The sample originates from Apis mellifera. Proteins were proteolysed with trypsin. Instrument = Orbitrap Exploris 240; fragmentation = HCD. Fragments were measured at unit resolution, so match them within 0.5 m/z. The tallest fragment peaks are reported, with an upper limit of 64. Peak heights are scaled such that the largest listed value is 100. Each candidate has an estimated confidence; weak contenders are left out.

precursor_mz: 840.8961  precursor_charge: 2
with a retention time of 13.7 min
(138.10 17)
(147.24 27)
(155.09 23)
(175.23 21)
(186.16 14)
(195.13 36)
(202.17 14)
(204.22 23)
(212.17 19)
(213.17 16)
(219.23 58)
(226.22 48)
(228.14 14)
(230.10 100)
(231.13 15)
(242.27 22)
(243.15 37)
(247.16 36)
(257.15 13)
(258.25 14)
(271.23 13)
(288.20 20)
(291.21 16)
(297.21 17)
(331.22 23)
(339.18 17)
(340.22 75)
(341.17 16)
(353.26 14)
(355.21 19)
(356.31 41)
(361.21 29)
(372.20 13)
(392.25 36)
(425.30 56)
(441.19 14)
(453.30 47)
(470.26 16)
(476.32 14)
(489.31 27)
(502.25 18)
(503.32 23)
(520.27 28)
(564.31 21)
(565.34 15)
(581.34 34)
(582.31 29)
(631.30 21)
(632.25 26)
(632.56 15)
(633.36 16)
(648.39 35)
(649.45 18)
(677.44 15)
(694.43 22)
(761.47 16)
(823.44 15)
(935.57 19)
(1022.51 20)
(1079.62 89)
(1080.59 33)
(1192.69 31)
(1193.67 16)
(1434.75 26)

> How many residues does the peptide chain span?
15 amino acid residues.

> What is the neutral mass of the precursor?
1679.778 Da. Working: subtract the proton mass 1.00728 from the m/z, then multiply by 2.

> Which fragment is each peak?
y1+ (175.23), y2+ (288.20), y5+ (632.25), y8+ (935.57), y9+ (1022.51), y10+ (1079.62), y11+ (1192.69), y13+ (1434.75), b2+ (247.16), b3+ (361.21), b4+ (489.31), y2-NH3+ (271.23), a2+ (219.23), a6+ (631.30), y10+ isotope (1080.59), y11+ isotope (1193.67)

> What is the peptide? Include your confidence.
{"M[+15.9949]VNQLGSSTDSQELR": "secure"}

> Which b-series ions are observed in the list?
b2, b3 and b4.

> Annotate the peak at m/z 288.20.
The ion observed at m/z 288.20 is y2+. It represents the last 2 residues (LR), charge 1+.

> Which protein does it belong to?
Syntaxin-7 (412816, A0A7M7GXH1), residues 43 to 57.